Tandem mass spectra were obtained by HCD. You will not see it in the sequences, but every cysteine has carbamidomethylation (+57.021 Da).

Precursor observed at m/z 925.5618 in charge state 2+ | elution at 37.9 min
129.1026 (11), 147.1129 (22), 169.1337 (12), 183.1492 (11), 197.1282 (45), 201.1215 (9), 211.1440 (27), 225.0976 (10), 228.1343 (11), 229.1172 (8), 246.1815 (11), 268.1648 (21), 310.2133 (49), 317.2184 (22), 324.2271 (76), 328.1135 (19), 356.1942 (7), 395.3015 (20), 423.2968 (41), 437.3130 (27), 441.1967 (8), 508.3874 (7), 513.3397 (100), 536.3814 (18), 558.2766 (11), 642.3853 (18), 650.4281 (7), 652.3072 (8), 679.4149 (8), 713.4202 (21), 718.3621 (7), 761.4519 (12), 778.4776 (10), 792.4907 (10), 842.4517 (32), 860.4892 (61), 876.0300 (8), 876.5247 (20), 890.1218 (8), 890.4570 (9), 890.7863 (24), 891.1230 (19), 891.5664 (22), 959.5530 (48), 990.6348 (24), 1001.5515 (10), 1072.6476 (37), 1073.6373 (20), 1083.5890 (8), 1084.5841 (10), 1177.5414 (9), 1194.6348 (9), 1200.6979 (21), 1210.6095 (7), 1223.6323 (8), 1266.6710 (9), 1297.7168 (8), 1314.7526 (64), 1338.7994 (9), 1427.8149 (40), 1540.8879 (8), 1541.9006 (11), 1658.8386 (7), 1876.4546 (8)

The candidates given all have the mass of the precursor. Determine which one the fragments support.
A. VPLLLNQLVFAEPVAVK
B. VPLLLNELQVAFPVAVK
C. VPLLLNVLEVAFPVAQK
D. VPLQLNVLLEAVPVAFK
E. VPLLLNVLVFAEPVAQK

Option A: VPLLLNQLVFAEPVAVK. Matching b and y ions: 21 for A, 14 for B, 11 for C, 7 for D and 11 for E.

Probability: 0.99
Fragment ions: y1-H2O at 129.1026, y1 at 147.1129, a2 at 169.1337, internal PL-CO at 183.1492, b2 at 197.1282, internal PL at 211.1440, internal LN at 228.1343, y2 at 246.1815, internal PVA at 268.1648, b3 at 310.2133, y3 at 317.2184, internal PLL at 324.2271, internal LNQ at 356.1942, a4 at 395.3015, b4 at 423.2968, internal PLLL at 437.3130, a5 at 508.3874, y5 at 513.3397, b5 at 536.3814, y6 at 642.3853, b6 at 650.4281, internal PLLLNQ at 679.4149, y7 at 713.4202, b7-NH3 at 761.4519, b7 at 778.4776, y8 at 860.4892, y16 2+ at 876.0300, b8 at 891.5664, y9 at 959.5530, b9 at 990.6348, y10 at 1072.6476, y11 at 1200.6979, y12-NH3 at 1297.7168, y12 at 1314.7526, y13 at 1427.8149